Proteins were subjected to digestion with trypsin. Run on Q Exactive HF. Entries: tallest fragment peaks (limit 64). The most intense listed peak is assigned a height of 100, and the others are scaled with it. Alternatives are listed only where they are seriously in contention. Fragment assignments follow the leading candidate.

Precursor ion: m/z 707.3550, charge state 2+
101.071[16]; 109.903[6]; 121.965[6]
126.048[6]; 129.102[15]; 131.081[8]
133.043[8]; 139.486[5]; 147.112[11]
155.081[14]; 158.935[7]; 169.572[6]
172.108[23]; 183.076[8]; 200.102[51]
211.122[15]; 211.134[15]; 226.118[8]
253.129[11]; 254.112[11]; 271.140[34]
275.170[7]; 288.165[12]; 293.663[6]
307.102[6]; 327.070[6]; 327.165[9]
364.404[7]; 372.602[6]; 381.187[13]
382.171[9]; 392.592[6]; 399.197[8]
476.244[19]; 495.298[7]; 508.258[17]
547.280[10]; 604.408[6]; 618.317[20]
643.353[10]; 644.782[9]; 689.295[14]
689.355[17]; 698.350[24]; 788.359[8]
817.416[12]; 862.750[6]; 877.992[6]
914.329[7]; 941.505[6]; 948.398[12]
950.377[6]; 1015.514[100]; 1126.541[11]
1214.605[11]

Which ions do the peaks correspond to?
| m/z | ion |
|---|---|
| 147.11 | y1+ +K |
| 476.24 | y5+ |
| 547.28 | y6+ +A |
| 618.32 | y7+ +A |
| 689.36 | y8+ +A |
| 817.42 | y9+ +Q |
| 1015.51 | y11+ +PT |
| 508.26 | y11++ |
| 1214.61 | y13+ +AQ |
| 200.10 | b2+ +QA |
| 271.14 | b3+ +A |
| 399.20 | b4+ +Q |
| 129.10 | y1-H2O+ |
| 1126.54 | y12-NH3+ |
| 183.08 | b2-NH3+ |
| 253.13 | b3-H2O+ |
| 254.11 | b3-NH3+ |
| 381.19 | b4-H2O+ |
| 382.17 | b4-NH3+ |
| 101.07 | a1+ |
| 172.11 | a2+ |
| 698.35 | prec-H2O++ |
| 226.12 | int(QP) |
| 327.17 | int(QPT) |

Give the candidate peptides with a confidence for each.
{"QAAQPTQAAAGSNAK": 0.99}

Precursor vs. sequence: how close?
The calculated m/z equals 707.3577; accordingly, the error equals -3.8 ppm.